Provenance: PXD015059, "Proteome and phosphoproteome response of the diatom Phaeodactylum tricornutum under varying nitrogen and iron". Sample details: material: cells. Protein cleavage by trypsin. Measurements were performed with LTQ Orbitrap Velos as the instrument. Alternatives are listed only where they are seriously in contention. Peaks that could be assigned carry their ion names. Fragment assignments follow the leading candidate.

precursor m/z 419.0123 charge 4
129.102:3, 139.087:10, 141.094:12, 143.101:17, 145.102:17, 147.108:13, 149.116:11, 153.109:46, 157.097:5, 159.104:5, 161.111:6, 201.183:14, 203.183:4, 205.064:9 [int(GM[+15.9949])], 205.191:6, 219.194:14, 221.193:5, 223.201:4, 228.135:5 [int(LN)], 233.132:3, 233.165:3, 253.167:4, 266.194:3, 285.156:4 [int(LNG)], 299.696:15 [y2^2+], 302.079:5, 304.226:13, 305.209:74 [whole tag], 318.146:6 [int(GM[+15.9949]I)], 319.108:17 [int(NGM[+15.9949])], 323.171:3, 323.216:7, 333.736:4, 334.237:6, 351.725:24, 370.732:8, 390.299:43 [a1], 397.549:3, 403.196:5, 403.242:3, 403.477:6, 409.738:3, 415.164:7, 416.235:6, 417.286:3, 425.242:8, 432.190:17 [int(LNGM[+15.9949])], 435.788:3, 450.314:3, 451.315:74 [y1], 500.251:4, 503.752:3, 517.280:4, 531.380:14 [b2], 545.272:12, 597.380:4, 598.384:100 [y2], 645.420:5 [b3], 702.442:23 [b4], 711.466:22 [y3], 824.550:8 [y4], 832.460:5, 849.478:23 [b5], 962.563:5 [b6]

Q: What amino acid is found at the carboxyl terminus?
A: K (lysine).

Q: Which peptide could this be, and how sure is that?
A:
1. [+304.2054]-ILNGM[+15.9949]ILFK[+304.2054]	99%